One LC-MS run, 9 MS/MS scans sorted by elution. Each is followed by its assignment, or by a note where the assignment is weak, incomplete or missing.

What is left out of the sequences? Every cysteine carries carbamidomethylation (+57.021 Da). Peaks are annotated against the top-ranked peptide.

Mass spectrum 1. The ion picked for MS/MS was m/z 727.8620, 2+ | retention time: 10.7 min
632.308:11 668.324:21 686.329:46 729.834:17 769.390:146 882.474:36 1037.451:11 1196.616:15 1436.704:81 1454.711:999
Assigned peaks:
y8+	769.390
y9+	882.474
y12+	1196.616
b6+	686.329
b6-H2O+	668.324
b13-NH3++	632.308
Best candidate: EEADKIPATGPNGR (0.60); else other (0.40)

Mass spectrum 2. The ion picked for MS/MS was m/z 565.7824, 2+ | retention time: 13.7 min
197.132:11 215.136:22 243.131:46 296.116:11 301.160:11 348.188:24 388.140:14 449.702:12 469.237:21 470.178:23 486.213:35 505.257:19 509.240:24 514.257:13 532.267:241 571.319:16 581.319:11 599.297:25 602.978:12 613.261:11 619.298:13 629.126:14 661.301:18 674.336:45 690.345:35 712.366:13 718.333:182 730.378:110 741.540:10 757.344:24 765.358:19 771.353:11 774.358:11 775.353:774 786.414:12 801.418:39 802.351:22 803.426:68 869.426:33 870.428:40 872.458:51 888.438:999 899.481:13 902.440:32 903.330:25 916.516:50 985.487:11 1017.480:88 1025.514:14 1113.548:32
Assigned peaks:
y4+	348.188
y6+	532.267
y7+	661.301
y8+	718.333
y9+	775.353
y10+	888.438
y11+	1017.480
y11++	509.240
b2+	243.131
b6+	599.297
y6-H2O+	514.257
y9-H2O+	757.344
y10-H2O+	870.428
b8-H2O+	765.358
a2+	215.136
Best candidate: LELGGEPSGGSK (0.99)
Modified residues: none; Precursor mass error: -10.0 ppm; Residues the ladder does not order: P7-S8, G9-K12

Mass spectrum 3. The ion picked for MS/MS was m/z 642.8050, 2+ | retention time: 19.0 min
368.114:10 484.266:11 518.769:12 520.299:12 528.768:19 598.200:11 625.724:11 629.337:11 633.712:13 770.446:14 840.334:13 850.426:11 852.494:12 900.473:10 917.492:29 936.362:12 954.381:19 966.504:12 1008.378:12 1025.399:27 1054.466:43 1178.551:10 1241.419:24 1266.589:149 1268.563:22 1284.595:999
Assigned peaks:
y8+	917.492
b3+	368.114
b5+	598.200
b7+	840.334
b8+	954.381
b9+	1025.399
y8-NH3+	900.473
y9-H2O++	518.769
b8-H2O+	936.362
b9-NH3+	1008.378
p+	1284.595
Best candidate: DDHTELENALK (0.90)
Modified residues: none; Precursor mass error: -3.0 ppm; Residues the ladder does not order: D1-H3, T4-E5, L6-E7, L10-K11

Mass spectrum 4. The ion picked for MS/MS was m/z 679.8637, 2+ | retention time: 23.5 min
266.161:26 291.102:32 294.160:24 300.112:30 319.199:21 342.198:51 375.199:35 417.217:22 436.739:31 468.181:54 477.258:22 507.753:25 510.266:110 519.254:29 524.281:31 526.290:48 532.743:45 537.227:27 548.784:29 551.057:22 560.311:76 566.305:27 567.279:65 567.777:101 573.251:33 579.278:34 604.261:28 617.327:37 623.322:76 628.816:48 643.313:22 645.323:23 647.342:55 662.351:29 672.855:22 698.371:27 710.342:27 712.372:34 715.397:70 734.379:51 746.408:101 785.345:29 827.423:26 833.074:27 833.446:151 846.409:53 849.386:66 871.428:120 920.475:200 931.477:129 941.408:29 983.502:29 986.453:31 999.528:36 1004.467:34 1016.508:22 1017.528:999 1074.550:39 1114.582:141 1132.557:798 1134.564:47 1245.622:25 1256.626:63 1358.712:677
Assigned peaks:
y4+	560.311
y5+	647.342
y6+	746.408
y7+	833.446
y8+	920.475
y9+	1017.528
y10+	1132.557
y11+	1245.622
y11++	623.322
b3+	342.198
b5+	526.290
b7+	712.372
y2-H2O+	266.161
y9-H2O+	999.528
p+	1358.712
Best candidate: LIDPSSVSYIHK (0.99)
Modified residues: none; Precursor mass error: -8.3 ppm; Residues the ladder does not order: Y9-K12

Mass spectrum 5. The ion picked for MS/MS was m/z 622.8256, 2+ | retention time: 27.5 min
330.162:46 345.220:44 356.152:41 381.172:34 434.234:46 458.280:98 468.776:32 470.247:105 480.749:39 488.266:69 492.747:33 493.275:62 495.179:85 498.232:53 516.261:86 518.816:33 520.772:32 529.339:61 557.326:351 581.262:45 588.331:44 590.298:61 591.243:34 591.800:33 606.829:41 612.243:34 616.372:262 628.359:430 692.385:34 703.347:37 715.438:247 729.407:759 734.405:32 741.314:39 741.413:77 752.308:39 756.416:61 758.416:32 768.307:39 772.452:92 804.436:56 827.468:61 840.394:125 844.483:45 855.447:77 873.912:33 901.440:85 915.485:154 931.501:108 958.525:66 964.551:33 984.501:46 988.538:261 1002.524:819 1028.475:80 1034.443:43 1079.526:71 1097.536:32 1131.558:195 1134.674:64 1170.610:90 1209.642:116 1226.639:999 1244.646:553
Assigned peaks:
y5+	557.326
y6+	628.359
y7+	729.407
y8+	915.485
y9+	1002.524
y10+	1131.558
b3+	330.162
y9-H2O+	984.501
b4-H2O+	498.232
p+	1244.646
Best candidate: LESWTAPELAK (0.99)
Modified residues: none; Precursor mass error: -6.6 ppm; Residues the ladder does not order: P7-K11

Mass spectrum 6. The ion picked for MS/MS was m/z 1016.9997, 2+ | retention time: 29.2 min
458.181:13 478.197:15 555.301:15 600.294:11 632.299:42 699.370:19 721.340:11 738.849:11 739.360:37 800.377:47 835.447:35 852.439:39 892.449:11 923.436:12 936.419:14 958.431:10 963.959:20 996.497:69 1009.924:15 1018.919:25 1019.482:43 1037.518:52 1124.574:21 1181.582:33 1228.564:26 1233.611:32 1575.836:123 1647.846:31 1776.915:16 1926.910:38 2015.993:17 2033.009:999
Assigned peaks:
y6+	632.299
y8+	800.377
y10+	996.497
y11+	1124.574
y12+	1181.582
y16+	1575.836
b4+	458.181
b7+	739.360
b8+	852.439
b10+	1037.518
b7-H2O+	721.340
b9-NH3+	892.449
p+	2033.009
Best candidate: EQEAPALLGQPVPAPESGSR (0.90)
Modified residues: none; Precursor mass error: -18.5 ppm; Residues the ladder does not order: E1-A4, P5-L7, P11-V12, P13-A14, P15-R20

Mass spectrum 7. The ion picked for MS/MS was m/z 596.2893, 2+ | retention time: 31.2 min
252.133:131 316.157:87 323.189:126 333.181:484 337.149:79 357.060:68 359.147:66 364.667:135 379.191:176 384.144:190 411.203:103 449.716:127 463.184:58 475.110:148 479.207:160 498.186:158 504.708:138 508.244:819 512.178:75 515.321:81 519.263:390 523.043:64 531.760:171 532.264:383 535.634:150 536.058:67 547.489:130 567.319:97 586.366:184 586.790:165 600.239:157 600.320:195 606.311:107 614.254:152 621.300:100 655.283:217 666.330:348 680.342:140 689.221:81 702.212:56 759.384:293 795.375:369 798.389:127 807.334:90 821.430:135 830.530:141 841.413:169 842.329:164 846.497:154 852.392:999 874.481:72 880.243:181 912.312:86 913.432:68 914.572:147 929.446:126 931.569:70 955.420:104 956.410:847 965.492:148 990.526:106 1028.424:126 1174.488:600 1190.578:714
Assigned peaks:
y4+	519.263
y5+	666.330
y6+	795.375
y7+	852.392
y3-NH3+	316.157
b4-H2O+	379.191
Best candidate: EPLGEFWASR (0.99)
Modified residues: none; Precursor mass error: -6.7 ppm; Residues the ladder does not order: E1-L3, W7-R10

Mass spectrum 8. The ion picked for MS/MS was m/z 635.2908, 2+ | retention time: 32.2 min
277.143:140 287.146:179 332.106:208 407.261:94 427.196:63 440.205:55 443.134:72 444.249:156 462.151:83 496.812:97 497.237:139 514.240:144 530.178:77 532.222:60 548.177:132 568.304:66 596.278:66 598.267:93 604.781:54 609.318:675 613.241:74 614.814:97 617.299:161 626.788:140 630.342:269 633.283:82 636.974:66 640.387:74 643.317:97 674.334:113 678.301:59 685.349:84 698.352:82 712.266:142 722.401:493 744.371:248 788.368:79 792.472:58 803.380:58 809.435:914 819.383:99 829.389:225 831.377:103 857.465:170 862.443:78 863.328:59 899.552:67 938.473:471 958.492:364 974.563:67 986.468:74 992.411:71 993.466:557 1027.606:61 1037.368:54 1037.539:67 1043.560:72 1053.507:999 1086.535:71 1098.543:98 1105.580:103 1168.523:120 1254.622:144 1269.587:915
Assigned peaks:
y3+	407.261
y5+	609.318
y6+	722.401
y7+	809.435
y8+	938.473
y9+	1053.507
y10+	1168.523
b3+	332.106
b5+	548.177
b4-H2O+	443.134
Best candidate: TDDESISDFLK (0.99)
Modified residues: none; Precursor mass error: -8.0 ppm; Residues the ladder does not order: S7-D8, F9-K11

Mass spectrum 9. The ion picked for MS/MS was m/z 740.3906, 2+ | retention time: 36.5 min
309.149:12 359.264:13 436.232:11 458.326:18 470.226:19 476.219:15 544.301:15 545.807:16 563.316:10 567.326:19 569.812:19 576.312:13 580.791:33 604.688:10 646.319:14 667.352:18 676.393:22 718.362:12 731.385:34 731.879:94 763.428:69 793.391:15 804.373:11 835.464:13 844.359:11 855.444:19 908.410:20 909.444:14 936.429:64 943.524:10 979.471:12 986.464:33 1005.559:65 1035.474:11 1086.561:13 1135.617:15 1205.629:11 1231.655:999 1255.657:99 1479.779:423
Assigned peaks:
y11+	1255.657
b4+	476.219
b6+	646.319
b7+	793.391
b8+	908.410
b9+	979.471
b11+	1205.629
b12++	667.352
p-H2O++	731.385
p-NH3++	731.879
p+	1479.779
Best candidate: [-17.0265]-QLHNAVFDALIQK (0.90)
Modified residues: cyclisation to pyroglutamate on the N-terminus; Precursor mass error: -14.5 ppm; Residues the ladder does not order: Q1-L2, H3-N4, A5-V6

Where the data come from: The sample analysed here came from Periconia digitata. Experimental condition: strain: Y3 (CNCM I-4278); material: mycelium. Peptides were generated by digestion with trypsin. Source instrument: timsTOF Pro.